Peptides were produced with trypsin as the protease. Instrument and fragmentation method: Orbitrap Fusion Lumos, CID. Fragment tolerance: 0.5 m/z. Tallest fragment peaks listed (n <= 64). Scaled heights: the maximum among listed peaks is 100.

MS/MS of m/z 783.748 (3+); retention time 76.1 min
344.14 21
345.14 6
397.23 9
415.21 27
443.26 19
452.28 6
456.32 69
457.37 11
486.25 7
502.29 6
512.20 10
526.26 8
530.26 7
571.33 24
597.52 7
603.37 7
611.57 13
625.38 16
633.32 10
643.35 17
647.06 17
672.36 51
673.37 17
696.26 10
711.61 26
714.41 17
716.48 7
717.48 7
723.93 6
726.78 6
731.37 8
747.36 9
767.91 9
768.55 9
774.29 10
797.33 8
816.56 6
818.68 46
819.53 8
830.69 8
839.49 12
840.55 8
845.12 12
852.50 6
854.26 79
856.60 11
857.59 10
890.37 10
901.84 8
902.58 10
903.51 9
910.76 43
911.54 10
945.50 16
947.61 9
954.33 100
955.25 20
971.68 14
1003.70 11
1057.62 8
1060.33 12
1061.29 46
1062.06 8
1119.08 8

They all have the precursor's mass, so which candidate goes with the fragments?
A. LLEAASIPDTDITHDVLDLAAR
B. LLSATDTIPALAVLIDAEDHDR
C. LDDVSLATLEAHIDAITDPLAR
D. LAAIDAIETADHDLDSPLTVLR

Answer: C

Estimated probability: 0.99
Peak assignments: 954.33: y18^2; 854.26: y16^2; 456.32: y4; 672.36: y6; 1061.29: y20^2; 818.68: y15^2; 910.76: y17^2; 415.21: a4; 711.61: y13^2; 571.33: y5; 344.14: b3; 443.26: b4; 643.35: b6; 714.41: b7; 673.37: y6 iso1; 647.06: y12^2; 625.38: b6-H2O; 971.68: y9; 611.57: y11^2; 845.12: y16-H2O^2; 839.49: b16^2 or y8-NH3; 1003.70: y19^2; 457.37: y4 iso1; 856.60: y8; 633.32: b12^2; 747.36: b14^2; 767.91: y14^2; 947.61: b18^2; 830.69: b16-H2O^2; 797.33: b8-H2O; 1057.62: b10; 530.26: b5; 486.25: y9^2; 502.29: a5